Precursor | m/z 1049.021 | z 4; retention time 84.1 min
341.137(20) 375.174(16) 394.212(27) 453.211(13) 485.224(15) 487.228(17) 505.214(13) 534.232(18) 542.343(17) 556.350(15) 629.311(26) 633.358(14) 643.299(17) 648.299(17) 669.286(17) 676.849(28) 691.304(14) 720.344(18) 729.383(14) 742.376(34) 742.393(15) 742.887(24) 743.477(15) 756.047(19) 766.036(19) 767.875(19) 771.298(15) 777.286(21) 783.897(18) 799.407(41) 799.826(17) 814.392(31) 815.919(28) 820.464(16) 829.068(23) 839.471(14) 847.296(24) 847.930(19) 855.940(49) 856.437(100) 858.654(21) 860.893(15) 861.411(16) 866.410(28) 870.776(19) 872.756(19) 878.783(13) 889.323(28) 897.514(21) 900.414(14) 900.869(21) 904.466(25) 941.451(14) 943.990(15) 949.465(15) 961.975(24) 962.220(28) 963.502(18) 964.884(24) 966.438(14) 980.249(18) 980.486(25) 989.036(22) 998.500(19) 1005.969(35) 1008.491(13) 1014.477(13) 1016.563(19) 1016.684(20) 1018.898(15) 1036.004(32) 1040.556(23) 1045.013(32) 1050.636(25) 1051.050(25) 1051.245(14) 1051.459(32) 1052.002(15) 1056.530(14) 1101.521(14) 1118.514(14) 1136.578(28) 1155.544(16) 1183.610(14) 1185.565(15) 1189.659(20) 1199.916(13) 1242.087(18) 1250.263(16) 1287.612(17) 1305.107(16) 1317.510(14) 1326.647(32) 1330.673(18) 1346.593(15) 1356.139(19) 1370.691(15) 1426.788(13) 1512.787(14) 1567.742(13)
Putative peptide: YLAHLEQLKEEELNPDFIEQVAEFC(cam)SYILSHSNVK
Confidence in the match: 90%
Competing matches: none found
Molecular formula: C189H286N46O60S; Matched intensity: 14%; Precursor neutral mass: 4192.055 Da; Order not shown by the fragments: Y1-A3, H4-E12, F17-I18, Q20-A22, E23-Y27, I28-K35
Assignments: b12++ = 742.376; b14++ = 855.940; y22+++ = 866.410; b22+++ = 870.776; y8 = 897.514; b15++ = 904.466; y16++ = 941.451; b16++ = 961.975; y32++++ = 962.220; y17++ = 1005.969; y21++ = 1242.087

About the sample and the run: The sample derives from Homo sapiens. Experimental condition: material: esophagogastric junction tissue. Cleavage enzyme: trypsin. Mass spectrometer used: autoflex.